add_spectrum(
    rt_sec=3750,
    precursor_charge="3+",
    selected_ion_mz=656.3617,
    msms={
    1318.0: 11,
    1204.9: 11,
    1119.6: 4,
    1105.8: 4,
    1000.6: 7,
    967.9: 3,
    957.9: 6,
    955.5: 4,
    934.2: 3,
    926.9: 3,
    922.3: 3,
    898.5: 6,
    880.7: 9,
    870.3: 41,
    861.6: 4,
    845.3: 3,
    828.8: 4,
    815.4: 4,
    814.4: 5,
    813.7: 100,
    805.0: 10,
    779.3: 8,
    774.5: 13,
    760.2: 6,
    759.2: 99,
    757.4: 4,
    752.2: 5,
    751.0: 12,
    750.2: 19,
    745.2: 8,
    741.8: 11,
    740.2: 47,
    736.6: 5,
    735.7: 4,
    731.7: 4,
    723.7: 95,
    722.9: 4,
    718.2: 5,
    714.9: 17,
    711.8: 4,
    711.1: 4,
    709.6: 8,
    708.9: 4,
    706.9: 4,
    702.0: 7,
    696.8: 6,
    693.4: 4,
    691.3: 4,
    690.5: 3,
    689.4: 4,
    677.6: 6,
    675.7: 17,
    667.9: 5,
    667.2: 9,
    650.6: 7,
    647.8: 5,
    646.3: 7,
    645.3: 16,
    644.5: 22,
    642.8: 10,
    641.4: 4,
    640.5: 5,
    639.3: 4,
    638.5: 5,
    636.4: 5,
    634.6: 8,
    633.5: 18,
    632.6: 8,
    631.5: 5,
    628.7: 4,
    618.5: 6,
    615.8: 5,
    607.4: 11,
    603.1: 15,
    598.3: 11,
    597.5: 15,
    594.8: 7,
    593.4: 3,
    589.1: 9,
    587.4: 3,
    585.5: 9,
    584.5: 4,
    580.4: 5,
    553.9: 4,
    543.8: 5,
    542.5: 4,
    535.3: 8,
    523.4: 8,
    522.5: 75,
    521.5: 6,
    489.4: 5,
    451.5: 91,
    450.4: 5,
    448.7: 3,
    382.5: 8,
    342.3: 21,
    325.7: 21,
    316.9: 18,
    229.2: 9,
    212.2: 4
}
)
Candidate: NNLFERPEGFLQAK[TMTpro] (almost certain)
Elemental formula: C83[13C]7H140N22[15N]2O25 | Calculated monoisotopic mass: 1966.0597 Da | Precursor mass error: +1.8 ppm | Intensity explained: 60% | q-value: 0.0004 | Order not shown by the fragments: P7-E8, G9-F10
Marked peaks: 212.2 [b2-NH3] | 229.2 [b2] | 342.3 [b3] | 451.5 [y1] | 489.4 [b4] | 522.5 [y2] | 523.4 [y2 isotope] | 597.5 [y8(2+)] | 603.1 [b10(2+)] | 618.5 [b5] | 632.6 [y3-H2O] | 633.5 [y3-NH3] | 634.6 [y3-NH3 isotope] | 675.7 [y9(2+)] | 723.7 [b12(2+)] | 740.2 [y10(2+)] | 750.2 [b13-H2O(2+)] | 759.2 [b13(2+)] | 774.5 [b6] | 813.7 [y11(2+)] | 870.3 [y12(2+)] | 1000.6 [b8] | 1204.9 [b10] | 1318.0 [b11]

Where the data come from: Source organism: Homo sapiens. Recorded for this sample: strain: Ramos; material: cells. Peptides were generated by digestion with trypsin. Fragmentation type: CID. Fragment tolerance: 0.5 m/z.